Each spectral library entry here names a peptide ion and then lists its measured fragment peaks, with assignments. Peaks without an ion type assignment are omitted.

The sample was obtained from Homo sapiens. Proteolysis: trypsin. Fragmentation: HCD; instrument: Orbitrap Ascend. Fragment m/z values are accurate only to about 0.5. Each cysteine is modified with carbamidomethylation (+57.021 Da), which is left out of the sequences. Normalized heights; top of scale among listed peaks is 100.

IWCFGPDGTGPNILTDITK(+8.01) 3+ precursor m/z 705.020
{155.08, 25} "y1+"|{256.19, 47} "y2+"|{272.10, 27} "a2+"|{300.14, 44} "b2+"|{369.22, 35} "y3+"
{460.18, 25} "b3+"|{484.38, 20} "y4+"|{511.92, 40} "y9++"|{540.42, 29} "y10++"|{585.44, 68} "y5+"
{668.06, 19} "y13-H2O++"|{698.47, 100} "y6+"|{725.37, 29} "y14++"|{811.51, 45} "y7+"|{818.55, 27} "y16-H2O++"
{1022.79, 34} "y9+"|{1079.50, 34} "y10+"
Posterior probability: 0.99

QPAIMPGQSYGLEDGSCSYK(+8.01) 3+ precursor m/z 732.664
{155.15, 16} "y1+"|{226.11, 14} "b2+"|{392.22, 21} "b4-H2O+"|{405.29, 21} "y3+"|{523.28, 46} "b5-H2O+"
{541.31, 49} "b5+"|{565.36, 28} "y4+"|{652.30, 14} "y5+"|{695.34, 17} "b7+"|{709.37, 72} "y6+"
{710.50, 13} "y6+ isotope"|{806.37, 12} "y7-H2O+ or b8-NH3+"|{823.47, 20} "b8+"|{824.43, 94} "y7+"|{828.39, 20} "y15++"
{892.48, 35} "b9-H2O+"|{893.58, 13} "b9-H2O+ isotope"|{910.49, 22} "b9+"|{935.42, 27} "y8-H2O+"|{953.44, 100} "y8+"
{954.46, 13} "y8+ isotope"|{1066.52, 29} "y9+"|{1123.50, 89} "y10+"|{1124.52, 13} "y10+ isotope"|{1130.53, 19} "b11+"
{1286.57, 15} "y11+"|{1373.55, 13} "y12+"
Posterior probability: 0.99